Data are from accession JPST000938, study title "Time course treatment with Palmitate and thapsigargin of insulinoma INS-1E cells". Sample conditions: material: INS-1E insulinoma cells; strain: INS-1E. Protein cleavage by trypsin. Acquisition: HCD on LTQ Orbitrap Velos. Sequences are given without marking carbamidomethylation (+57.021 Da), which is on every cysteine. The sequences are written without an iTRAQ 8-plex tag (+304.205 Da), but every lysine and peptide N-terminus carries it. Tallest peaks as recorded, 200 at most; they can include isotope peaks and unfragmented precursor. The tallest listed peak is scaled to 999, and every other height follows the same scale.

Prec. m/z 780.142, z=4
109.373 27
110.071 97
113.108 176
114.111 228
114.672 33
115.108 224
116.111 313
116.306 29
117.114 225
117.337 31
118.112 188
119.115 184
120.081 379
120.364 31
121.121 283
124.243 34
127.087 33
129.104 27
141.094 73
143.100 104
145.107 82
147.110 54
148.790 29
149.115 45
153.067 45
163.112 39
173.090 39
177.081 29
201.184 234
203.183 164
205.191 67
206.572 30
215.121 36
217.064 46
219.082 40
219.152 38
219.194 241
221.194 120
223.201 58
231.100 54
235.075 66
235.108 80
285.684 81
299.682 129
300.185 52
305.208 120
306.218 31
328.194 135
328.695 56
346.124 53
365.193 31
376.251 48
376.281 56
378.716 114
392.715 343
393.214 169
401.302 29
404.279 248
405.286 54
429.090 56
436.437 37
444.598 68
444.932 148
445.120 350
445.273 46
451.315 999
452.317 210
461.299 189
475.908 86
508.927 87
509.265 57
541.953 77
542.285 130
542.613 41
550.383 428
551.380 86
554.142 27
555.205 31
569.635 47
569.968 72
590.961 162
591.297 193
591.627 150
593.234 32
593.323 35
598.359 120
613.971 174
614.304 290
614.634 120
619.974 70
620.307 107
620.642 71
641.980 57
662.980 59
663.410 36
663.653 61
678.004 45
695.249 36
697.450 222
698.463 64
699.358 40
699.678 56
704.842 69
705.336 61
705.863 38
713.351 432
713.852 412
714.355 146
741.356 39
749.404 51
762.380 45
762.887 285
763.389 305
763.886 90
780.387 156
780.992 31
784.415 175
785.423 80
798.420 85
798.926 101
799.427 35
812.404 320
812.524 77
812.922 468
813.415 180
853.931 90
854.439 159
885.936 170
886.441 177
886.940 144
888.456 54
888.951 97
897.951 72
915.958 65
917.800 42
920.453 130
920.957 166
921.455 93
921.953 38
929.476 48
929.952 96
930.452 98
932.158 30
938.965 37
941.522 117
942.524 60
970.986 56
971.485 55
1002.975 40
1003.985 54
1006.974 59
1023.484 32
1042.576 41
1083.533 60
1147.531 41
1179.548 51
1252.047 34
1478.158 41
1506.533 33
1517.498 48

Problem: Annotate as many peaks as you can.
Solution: y1 at 451.315 | y2 at 550.383 | y3 at 697.450 | y5 at 941.522 | y6 at 1042.576 | b1 at 404.279 | b2 at 461.299 | b3 at 598.359 | b3++ at 299.682 | b4++ at 328.194 | b5 at 784.415 | b5++ at 392.715 | b8 at 1083.533 | b11++ at 713.351 | b11+++ at 475.908 | b12++ at 762.887 | b12+++ at 508.927 | b13++ at 812.404 | b13+++ at 541.953 | b14++ at 885.936 | b14+++ at 590.961 | b15+++ at 619.974 | b16++ at 1002.975 | b11-NH3++ at 704.842 | b15-H2O++ at 920.453 | b15-NH3++ at 920.957 | a1 at 376.281 | int AT at 173.090 | int M[Oxidation]S-H2O at 217.064 | int M[Oxidation]A at 219.082 | int TE at 231.100 | int M[Oxidation]S at 235.075 | int TED at 346.124 | imm. H at 110.071 | cleaved tag at 305.208 | tag reporter at 113.108 | tag reporter at 114.111 | tag reporter at 115.108 | tag reporter at 116.111 | tag reporter at 117.114 | tag reporter at 118.112 | tag reporter at 119.115 | tag reporter at 121.121 | b3++ M+1 at 300.185 | b4++ M+1 at 328.695 | b5++ M+1 at 393.214 | b1 M+1 at 405.286 | y1 M+1 at 452.317 | b12+++ M+1 at 509.265 | b13+++ M+1 at 542.285 | b13+++ M+2 at 542.613 | y2 M+1 at 551.380 | b14+++ M+1 at 591.297 | b14+++ M+2 at 591.627 | b15+++ M+1 at 620.307 | b15+++ M+2 at 620.642 | y3 M+1 at 698.463 | b11-NH3++ M+1 at 705.336 | b11++ M+1 at 713.852 | b11++ M+2 at 714.355 | b12++ M+1 at 763.389 | b12++ M+2 at 763.886 | b5 M+1 at 785.423 | b14++ M+1 at 886.441 | b14++ M+2 at 886.940 | b15-NH3++ M+1 at 921.455 | b15-NH3++ M+2 at 921.953 | y5 M+1 at 942.524

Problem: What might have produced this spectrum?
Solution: VGHGEPSDRADVVM[Oxidation]SM[Oxidation]ATEDFVK [confident, 99%]